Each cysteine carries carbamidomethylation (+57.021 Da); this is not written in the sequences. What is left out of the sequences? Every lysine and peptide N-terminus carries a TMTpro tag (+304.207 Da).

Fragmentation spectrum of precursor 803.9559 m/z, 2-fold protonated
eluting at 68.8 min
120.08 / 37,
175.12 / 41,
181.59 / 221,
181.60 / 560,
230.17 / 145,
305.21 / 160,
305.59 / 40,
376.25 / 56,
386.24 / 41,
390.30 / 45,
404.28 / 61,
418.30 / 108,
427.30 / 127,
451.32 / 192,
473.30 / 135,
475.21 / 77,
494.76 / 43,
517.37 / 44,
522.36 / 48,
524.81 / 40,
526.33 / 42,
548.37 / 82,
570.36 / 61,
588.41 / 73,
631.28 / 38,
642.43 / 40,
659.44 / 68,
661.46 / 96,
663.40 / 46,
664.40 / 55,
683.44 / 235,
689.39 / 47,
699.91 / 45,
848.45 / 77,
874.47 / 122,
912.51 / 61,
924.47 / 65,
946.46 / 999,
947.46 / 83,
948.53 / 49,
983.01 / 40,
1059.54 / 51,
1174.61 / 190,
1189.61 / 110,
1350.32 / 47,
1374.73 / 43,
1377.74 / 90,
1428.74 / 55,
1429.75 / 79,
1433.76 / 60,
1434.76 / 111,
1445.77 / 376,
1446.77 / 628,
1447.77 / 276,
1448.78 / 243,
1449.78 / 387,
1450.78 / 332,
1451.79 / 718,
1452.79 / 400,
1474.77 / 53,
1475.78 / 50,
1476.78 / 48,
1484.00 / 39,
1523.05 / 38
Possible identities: not identified

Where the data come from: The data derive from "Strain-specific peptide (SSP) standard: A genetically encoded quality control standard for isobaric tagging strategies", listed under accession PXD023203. Sample species: Mus musculus. Conditions of this sample: material: liver; mixed channels: liver from 8 mouse strains (129S1/SvImJ, A/J, C57BL/6J, CAST/EiJ, NOD/ShiLtJ, NZO/HlLtJ, PWK/PhJ, WSB/EiJ). Protein cleavage by trypsin. The spectra come from Orbitrap Eclipse, and fragmentation was by HCD. Fragments were measured at unit resolution, so match them within 0.5 m/z.